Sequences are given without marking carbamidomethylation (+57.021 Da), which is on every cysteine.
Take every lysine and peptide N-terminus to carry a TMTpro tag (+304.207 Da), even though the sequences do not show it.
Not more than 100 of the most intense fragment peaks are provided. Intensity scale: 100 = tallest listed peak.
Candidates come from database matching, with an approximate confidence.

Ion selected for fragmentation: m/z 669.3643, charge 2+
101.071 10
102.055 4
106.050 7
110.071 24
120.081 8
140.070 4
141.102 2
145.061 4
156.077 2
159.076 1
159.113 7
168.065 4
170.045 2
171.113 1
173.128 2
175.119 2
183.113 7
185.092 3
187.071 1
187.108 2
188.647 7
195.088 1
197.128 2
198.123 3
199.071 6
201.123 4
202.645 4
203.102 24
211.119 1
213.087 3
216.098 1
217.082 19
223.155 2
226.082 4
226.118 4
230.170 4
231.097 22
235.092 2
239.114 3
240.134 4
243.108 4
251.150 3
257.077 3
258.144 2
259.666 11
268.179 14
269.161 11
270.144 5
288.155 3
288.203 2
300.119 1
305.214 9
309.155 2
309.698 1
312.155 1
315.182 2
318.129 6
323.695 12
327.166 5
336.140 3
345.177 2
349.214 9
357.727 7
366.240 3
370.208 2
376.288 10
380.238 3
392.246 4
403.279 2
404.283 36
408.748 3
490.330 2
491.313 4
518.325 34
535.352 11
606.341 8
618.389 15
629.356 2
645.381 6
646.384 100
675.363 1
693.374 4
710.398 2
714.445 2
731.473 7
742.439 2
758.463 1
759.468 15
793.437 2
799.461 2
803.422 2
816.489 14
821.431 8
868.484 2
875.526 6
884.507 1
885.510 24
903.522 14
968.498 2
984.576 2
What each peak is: 106.05 y1 | 235.09 y2 | 336.14 y3 | 404.28 b1 | 518.33 b2 | 646.38 b3 | 759.47 b4 | 816.49 b5 | 903.52 b6 | 217.08 y2-H2O | 318.13 y3-H2O | 629.36 b3-NH3 | 742.44 b4-NH3 | 799.46 b5-NH3 | 885.51 b6-H2O | 984.58 b7-H2O | 376.29 a1 | 490.33 a2 | 618.39 a3 | 731.47 a4 | 875.53 a6 | 145.06 GS internal | 159.11 SV-CO internal | 171.11 IG internal | 173.13 VT-CO internal | 183.11 VT-H2O internal | 187.11 SV internal | 201.12 VT internal | 203.10 TE-CO internal | 213.09 TE-H2O internal | 231.10 TE internal | 240.13 IGS-H2O internal | 243.11 NQ internal | 258.14 IGS internal | 270.14 SVT-H2O internal | 288.16 SVT internal | 345.18 GSVT internal | 101.07 immonium Q | 102.06 immonium E | 305.21 cleaved tag
Proposed peptides:
#1 VNQIGSVTES	0.99
PTMs: only the fixed ones | Molecular formula: C50[13C]7H97N13[15N]2O21 | Monoisotopic mass: 1336.7159 Da | Precursor mass error: -1.4 ppm | Share of listed intensity explained: 63% | Bonds covered: 9 of 9 | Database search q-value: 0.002 | Measured neutral mass: 1336.714 Da | Cleavage: one end was not made by the enzyme | Order not fixed by the main ion series: none

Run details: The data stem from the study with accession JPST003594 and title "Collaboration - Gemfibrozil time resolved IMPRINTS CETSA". The sample originates from Homo sapiens. Conditions of this sample: strain: PC3; fraction: 5. Cleavage enzyme: trypsin. Instrument: Q Exactive; fragmentation: HCD.